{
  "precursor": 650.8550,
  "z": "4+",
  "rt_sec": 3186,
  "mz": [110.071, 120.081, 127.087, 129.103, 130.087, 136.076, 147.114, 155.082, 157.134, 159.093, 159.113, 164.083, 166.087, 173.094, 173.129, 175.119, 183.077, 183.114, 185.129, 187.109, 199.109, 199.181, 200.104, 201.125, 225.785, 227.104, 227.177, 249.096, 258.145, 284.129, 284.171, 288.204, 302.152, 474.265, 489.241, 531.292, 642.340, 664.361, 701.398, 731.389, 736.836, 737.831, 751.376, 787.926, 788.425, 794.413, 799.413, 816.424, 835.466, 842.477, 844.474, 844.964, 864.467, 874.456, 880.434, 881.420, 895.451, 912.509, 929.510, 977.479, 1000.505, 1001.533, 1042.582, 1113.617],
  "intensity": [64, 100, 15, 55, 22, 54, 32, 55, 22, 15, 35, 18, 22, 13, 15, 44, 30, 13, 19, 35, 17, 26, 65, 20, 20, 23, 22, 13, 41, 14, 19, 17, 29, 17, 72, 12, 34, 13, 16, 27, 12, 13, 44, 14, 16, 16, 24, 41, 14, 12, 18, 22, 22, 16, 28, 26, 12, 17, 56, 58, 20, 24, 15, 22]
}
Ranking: {"AQLSAQNTVILFEALHTVATHAHK": "90%"}
PTMs: none | Mass error: +1.5 ppm | Bonds covered: 9 of 23 | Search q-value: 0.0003 | Measured neutral mass: 2599.391 Da
Peak labels: 110.071 [H immonium], 120.081 [F immonium], 129.103 [y(1)-H2O], 130.087 [y(1)-NH3], 147.114 [y(1)], 183.077 [b(2)-NH3], 200.104 [b(2)], 284.171 [y(2)], 664.361 [y(6)], 731.389 [y(13)²⁺], 787.926 [y(14)²⁺], 788.425 [y(14)²⁺ iso1], 835.466 [y(15)-H2O²⁺], 844.474 [y(15)²⁺], 864.467 [y(8)], 1001.533 [y(9)]

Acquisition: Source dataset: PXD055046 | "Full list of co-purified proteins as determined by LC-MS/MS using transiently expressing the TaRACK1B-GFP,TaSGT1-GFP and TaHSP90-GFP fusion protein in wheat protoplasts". Origin (species): Triticum aestivum. Sample conditions: material: protoplasts; genotype: transient expression of TaSGT1-GFP; treatment: bait TaSGT1-GFP; time: 16 h after transfection; extract: immunoprecipitation eluate. The digestion used trypsin. Fragmentation by HCD.